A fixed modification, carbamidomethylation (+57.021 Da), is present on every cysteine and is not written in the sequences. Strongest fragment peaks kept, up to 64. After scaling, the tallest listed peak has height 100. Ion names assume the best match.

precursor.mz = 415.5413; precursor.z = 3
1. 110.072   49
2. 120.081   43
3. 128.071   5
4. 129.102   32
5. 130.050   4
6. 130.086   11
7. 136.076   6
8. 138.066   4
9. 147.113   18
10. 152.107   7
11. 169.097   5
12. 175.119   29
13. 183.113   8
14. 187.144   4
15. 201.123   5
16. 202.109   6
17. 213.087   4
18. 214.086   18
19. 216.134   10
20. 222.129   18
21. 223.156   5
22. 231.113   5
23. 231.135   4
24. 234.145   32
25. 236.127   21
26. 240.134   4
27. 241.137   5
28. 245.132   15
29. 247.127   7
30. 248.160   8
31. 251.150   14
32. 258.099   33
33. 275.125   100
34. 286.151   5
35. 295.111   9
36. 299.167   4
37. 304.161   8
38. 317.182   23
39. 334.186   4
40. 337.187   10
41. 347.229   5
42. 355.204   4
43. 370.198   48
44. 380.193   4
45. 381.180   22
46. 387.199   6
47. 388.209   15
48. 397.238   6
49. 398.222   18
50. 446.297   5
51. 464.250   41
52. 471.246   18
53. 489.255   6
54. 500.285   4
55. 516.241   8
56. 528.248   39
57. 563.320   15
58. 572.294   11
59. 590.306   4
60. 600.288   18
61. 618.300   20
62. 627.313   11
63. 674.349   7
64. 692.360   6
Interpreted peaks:
y1+ 147.11
y2+ 234.15
y3+ 381.18
y4+ 528.25
y5+ 627.31
b2+ 275.13
b2++ 138.07
b3+ 388.21
b4+ 489.26
b4++ 245.13
b5+ 618.30
y1-H2O+ 129.10
y1-NH3+ 130.09
y2-H2O+ 216.13
y3-CH4SO+ 317.18
y4-CH4SO+ 464.25
y5-CH4SO+ 563.32
y6-CH4SO+ 692.36
b3-H2O+ 370.20
b4-H2O+ 471.25
b4-H2O++ 236.13
b5-H2O+ 600.29
a5+ 590.31
HL-CO internal 223.16
HL internal 251.15
FM[+15.9949] internal 295.11
immonium H 110.07
immonium F 120.08
Likeliest peptide: HHLTEVFM[+15.9949]SK, probability 99%
Formula: C55H85N15O16S
Error: +0.1 ppm
Share of listed intensity explained: 69%
Observed mass: 1243.602 Da

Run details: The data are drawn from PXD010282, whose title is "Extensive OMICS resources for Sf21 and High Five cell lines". Organisms in this study: Spodoptera frugiperda and Trichoplusia ni. Sample conditions: strain: Sf21; material: cells; extract: tryptic peptides, high pH reversed-phase prefractionated; method: MaxQuant Andromeda peak list, HCD FTMS. Cleaved with trypsin. Where isotope peaks gave a fragment's charge, it was converted to its singly charged m/z.